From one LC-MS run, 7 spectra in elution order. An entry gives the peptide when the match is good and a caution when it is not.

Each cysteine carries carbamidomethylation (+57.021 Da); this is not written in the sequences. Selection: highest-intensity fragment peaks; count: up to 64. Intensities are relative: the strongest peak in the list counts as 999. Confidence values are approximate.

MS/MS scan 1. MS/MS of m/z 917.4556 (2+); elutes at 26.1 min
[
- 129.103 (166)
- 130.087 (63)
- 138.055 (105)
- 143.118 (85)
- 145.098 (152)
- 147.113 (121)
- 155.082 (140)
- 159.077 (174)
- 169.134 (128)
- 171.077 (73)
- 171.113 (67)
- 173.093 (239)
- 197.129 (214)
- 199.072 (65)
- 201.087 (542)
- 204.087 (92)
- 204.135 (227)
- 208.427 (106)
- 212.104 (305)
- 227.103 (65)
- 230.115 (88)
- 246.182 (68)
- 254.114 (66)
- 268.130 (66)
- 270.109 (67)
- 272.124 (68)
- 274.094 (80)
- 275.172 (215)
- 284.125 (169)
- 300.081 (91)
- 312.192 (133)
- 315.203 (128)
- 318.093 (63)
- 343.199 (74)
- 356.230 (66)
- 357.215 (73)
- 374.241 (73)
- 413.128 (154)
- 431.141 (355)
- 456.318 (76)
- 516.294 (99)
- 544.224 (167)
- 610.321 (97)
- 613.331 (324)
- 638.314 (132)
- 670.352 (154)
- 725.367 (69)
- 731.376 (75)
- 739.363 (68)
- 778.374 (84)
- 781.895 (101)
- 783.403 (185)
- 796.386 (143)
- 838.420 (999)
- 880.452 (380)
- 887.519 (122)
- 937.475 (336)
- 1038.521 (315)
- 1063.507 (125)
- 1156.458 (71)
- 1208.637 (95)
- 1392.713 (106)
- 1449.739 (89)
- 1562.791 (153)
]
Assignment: TGP[Oxidation]P[Oxidation]GPSGITGPP[Oxidation]GPP[Oxidation]GAAGK, 70%
Interpreted peaks: y1 = 147.113, y2 = 204.135, y3 = 275.172, y7 = 613.331, y8 = 670.352, y9 = 783.403, y10 = 880.452, y11 = 937.475, y12 = 1038.521, y14 = 1208.637, y16 = 1392.713, y17 = 1449.739, y17 2+ = 725.367, y18 = 1562.791, y18 2+ = 781.895, y19 2+ = 838.420, b2 = 159.077, b3 = 272.124, b9 = 796.386, y1-H2O = 129.103, y1-NH3 = 130.087, b3-H2O = 254.114, b9-H2O = 778.374, GI-CO internal = 143.118, GP internal = 155.082, GP[Oxidation] internal = 171.077, GI internal = 171.113, P[Oxidation]P[Oxidation] internal = 227.103, P[Oxidation]GP internal = 268.130, GP[Oxidation]P[Oxidation] internal = 284.125

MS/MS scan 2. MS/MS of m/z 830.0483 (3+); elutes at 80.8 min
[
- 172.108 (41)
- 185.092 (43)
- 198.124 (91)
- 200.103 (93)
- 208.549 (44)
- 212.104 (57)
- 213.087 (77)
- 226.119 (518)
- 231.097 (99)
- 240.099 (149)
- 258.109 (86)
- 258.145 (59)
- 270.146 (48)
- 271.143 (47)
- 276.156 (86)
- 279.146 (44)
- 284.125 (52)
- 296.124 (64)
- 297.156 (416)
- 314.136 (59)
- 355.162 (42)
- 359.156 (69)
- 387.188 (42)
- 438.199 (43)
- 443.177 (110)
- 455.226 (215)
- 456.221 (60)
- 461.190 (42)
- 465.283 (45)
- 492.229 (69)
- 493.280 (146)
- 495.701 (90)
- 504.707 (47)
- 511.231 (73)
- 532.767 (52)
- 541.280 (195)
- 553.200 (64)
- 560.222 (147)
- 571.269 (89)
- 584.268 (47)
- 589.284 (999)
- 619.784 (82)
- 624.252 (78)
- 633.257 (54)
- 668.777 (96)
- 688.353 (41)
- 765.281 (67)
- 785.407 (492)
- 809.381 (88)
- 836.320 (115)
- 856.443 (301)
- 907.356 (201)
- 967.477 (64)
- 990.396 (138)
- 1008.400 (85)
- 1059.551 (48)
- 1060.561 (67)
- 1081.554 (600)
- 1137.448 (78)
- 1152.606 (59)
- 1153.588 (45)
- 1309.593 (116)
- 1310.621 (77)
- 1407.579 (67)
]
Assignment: KGEGT[Phospho]PDAATEQAAPQAPVPSEEK, 90%
Interpreted peaks: y2 = 276.156, y4 = 492.229, y5 = 589.284, y6 = 688.353, y7 = 785.407, y8 = 856.443, y10 = 1081.554, y10 2+ = 541.280, b5 = 553.200, b7 = 765.281, b8 = 836.320, b9 = 907.356, b10 = 1008.400, b10 2+ = 504.707, b11 = 1137.448, b12 2+ = 633.257, b13 2+ = 668.777, b14 = 1407.579, y2-H2O = 258.145, y3-H2O = 387.188, y5-H2O = 571.269, y9-NH3 = 967.477, y10-NH3 2+ = 532.767, b3-H2O = 297.156, b4-NH3 = 355.162, b5-H3PO4 = 455.226, b9-H3PO4 = 809.381, b10-H2O = 990.396, b10-H2O 2+ = 495.701, b11-H2O 2+ = 560.222, b12-H3PO4 2+ = 584.268, b12-H2O 2+ = 624.252, b13-H3PO4 2+ = 619.784, b14-H3PO4 = 1309.593, QA-CO internal = 172.108, PS internal = 185.092, PQ-CO internal = 198.124, QA internal = 200.103, PD internal = 213.087, PQ internal = 226.119, TE internal = 231.097, EQ-H2O internal = 240.099, EQ internal = 258.109, QAA internal = 271.143, PDA internal = 284.125, PSE-H2O internal = 296.124, PSE internal = 314.136, TEQ internal = 359.156, PSEE internal = 443.177, PQAPV internal = 493.280

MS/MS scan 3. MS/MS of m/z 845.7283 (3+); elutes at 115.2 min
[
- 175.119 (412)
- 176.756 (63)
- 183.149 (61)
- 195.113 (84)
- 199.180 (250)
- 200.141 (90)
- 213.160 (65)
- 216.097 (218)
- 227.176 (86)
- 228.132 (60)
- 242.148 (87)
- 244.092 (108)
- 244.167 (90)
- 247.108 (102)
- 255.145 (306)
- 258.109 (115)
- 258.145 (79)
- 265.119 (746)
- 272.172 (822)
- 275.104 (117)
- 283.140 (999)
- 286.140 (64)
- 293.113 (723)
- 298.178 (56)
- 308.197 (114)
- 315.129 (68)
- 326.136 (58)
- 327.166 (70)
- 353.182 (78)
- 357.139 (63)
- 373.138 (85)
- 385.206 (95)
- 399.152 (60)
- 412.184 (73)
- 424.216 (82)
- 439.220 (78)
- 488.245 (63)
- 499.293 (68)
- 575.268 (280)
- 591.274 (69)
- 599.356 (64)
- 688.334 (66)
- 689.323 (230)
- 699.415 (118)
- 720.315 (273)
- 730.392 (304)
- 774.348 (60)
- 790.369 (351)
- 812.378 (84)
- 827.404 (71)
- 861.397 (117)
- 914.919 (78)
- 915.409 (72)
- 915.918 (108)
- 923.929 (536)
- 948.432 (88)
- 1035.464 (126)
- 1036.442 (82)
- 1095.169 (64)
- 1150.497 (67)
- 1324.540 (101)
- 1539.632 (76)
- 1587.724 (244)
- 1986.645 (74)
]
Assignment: EYIPGQPPLSQSSDSSATNSSEPR via the M+1 peak, 98%
Interpreted peaks: y1 = 175.119, y2 = 272.172, y4 = 488.245, y5 = 575.268, y6 = 689.323, y7 = 790.369, y8 = 861.397, y9 = 948.432, y10 = 1035.464, y11 = 1150.497, y13 = 1324.540, y15 = 1539.632, y18 2+ = 923.929, b2 = 293.113, b6 = 688.334, y2-NH3 = 255.145, y18-H2O 2+ = 914.919, y18-NH3 2+ = 915.409, b2-H2O = 275.104, a2 = 265.119, PP internal = 195.113, SQ internal = 216.097, PGQ internal = 283.140, PLS internal = 298.178, PPL internal = 308.197, y18-NH3 2+ isotope = 915.918

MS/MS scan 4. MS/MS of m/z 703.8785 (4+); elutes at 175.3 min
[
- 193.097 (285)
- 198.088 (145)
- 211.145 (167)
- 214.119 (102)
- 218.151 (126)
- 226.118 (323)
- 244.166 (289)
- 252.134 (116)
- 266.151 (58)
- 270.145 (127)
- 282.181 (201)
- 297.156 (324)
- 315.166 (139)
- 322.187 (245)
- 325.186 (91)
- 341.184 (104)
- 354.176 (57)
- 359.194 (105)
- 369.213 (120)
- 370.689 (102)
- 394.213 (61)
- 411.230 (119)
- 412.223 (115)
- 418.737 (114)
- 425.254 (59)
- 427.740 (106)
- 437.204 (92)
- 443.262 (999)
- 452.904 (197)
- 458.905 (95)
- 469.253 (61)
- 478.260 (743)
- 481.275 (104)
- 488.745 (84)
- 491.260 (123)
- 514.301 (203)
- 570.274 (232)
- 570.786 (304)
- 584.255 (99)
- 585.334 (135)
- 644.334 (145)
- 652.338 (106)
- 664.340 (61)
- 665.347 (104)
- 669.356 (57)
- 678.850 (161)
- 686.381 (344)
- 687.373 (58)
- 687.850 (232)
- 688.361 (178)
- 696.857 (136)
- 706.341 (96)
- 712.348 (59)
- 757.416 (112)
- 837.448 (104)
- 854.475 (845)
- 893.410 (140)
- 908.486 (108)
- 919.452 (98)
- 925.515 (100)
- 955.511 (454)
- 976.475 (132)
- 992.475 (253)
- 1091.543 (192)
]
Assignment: APPASKPSPTAAGATSPLAAAAAPATAAPQAK via the M+1 peak, 90%
Interpreted peaks: y2 = 218.151, y4 = 443.262, y5 = 514.301, y6 = 585.334, y7 = 686.381, y8 = 757.416, y9 = 854.475, y9 2+ = 427.740, y10 = 925.515, b3 = 266.151, b7 2+ = 325.186, b16 2+ = 696.857, b19 2+ = 837.448, b21 2+ = 908.486, y4-H2O = 425.254, y7-NH3 = 669.356, y9-H2O 2+ = 418.737, b15-H2O 2+ = 644.334, b16-H2O 2+ = 687.850, AAA internal = 214.119, PTA-H2O internal = 252.134, PTA internal = 270.145, PLA internal = 282.181, APQ internal = 297.156, ATAA internal = 315.166, PTAA internal = 341.184, SPLA internal = 369.213, PATAA internal = 412.223, PPASK internal = 481.275

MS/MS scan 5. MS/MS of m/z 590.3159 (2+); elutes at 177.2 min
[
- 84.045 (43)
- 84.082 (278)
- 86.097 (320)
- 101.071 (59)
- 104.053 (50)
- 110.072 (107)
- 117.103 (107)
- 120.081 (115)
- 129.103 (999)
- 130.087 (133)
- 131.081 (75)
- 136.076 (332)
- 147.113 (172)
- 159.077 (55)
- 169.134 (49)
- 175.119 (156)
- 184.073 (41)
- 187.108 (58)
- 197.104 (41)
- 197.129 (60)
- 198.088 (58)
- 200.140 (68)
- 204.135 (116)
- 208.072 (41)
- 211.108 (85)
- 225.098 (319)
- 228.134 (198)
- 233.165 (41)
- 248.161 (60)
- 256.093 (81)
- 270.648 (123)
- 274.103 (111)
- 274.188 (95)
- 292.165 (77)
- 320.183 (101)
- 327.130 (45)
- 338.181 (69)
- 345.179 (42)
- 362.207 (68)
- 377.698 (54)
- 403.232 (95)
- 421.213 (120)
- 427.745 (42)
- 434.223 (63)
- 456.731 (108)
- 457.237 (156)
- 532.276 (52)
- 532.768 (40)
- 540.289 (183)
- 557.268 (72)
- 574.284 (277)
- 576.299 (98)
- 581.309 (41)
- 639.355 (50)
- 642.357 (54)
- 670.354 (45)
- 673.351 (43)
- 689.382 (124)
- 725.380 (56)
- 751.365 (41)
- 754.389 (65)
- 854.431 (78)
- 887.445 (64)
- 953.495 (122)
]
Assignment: YKDVVPDNTK via the M+1 peak, 99%
Interpreted peaks: y1 = 147.113, y2 = 248.161, y3 = 362.207, y5 = 574.284, y6 = 673.351, y8 = 887.445, b2 = 292.165, y1-H2O = 129.103, y1-NH3 = 130.087, y3-NH3 = 345.179, immonium K-NH3 = 84.082, immonium Y = 136.076

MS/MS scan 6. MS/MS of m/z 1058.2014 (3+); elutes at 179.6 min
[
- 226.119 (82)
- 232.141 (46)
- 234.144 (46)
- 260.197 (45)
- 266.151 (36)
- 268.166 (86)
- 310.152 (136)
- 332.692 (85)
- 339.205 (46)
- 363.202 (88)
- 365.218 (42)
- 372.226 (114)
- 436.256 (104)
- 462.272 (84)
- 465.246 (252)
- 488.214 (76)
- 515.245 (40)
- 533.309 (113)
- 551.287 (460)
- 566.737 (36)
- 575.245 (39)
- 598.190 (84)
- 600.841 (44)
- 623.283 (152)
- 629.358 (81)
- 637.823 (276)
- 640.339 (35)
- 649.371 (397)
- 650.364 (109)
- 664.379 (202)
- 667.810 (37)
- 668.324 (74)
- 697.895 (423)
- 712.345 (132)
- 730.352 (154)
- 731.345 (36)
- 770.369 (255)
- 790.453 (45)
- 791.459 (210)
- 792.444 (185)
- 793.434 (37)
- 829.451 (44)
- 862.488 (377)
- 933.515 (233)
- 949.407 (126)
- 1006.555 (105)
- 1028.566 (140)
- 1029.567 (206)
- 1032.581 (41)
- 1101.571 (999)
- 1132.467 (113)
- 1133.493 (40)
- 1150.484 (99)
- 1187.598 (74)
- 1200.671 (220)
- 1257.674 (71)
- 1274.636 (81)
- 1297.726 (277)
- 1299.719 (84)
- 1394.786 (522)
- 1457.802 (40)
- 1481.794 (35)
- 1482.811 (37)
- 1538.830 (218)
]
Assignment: SPGAFDMSGVGGSLAEAVGSPPPAVAPTPPPPTR via the M+1 peak, 90%
Interpreted peaks: y6 = 664.379, y6 2+ = 332.692, y8 = 862.488, y9 = 933.515, y10 = 1032.581, y12 = 1200.671, y12 2+ = 600.841, y13 = 1297.726, y13 2+ = 649.371, y14 = 1394.786, y14 2+ = 697.895, y16 = 1538.830, b6 = 575.245, b10 = 949.407, b13 = 1150.484, b13-H2O = 1132.467, PGA internal = 226.119, PPA internal = 266.151, PAV internal = 268.166, PAVA internal = 339.205, PPPA internal = 363.202, PPAV internal = 365.218, PPAVA internal = 436.256, PPPAV internal = 462.272, PGAFD internal = 488.214, PPPAVA internal = 533.309

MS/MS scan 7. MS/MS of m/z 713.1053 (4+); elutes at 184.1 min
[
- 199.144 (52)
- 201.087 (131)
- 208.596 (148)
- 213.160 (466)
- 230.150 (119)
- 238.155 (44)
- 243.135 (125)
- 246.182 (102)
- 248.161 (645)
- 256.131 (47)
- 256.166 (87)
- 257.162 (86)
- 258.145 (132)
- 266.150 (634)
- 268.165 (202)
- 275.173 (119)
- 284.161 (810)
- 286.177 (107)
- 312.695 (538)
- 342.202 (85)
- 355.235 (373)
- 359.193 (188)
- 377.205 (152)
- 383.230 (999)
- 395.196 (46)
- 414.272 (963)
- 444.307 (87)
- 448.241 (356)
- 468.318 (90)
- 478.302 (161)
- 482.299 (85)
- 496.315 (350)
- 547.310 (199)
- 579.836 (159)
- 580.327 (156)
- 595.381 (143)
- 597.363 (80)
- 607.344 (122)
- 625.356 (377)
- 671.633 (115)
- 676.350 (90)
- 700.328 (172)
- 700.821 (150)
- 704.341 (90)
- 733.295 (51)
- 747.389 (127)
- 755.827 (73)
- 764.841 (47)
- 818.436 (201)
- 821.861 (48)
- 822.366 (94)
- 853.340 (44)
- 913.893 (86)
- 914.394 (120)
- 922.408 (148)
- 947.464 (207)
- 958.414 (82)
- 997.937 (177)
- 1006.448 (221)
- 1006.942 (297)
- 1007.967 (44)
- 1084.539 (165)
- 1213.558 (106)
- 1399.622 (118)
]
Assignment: VIPSVVIEPASNNEGEEHEAAEVAETK via the M+1 peak, 90% / VIPSVVIEPASN[Deamidated]NEGEEHEAAEVAETK, 5%
The extra dalton could be deamidation or an isotope peak.
Interpreted peaks, assuming the first: y2 = 248.161, y3 = 377.205, y4 = 448.241, y5 = 547.310, y6 = 676.350, y7 = 747.389, y8 = 818.436, y9 = 947.464, y10 = 1084.539, y11 = 1213.558, y13 = 1399.622, y13 2+ = 700.328, y14 2+ = 764.841, y15 2+ = 821.861, y17 2+ = 922.408, y19 2+ = 1006.448, b2 = 213.160, b5 = 496.315, b6 = 595.381, y2-H2O = 230.150, y3-H2O = 359.193, y14-H2O 2+ = 755.827, y17-NH3 2+ = 913.893, y19-NH3 2+ = 997.937, b5-H2O = 478.302, a5 = 468.318, PAS internal = 256.131, PSV-H2O internal = 266.150, SVV-H2O internal = 268.165, PSV internal = 284.161, SVV internal = 286.177, VIE internal = 342.202, PSVV internal = 383.230, PSVVIE internal = 625.356, y15 2+ isotope = 822.366, y17-NH3 2+ isotope = 914.394, y19 2+ isotope = 1006.942

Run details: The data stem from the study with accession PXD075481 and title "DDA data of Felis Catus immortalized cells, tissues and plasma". Origin (species): Felis catus. Sample conditions: material: brain tissue; health: healthy. Protein cleavage by trypsin. Note that the data were acquired on Q Exactive HF with HCD fragmentation.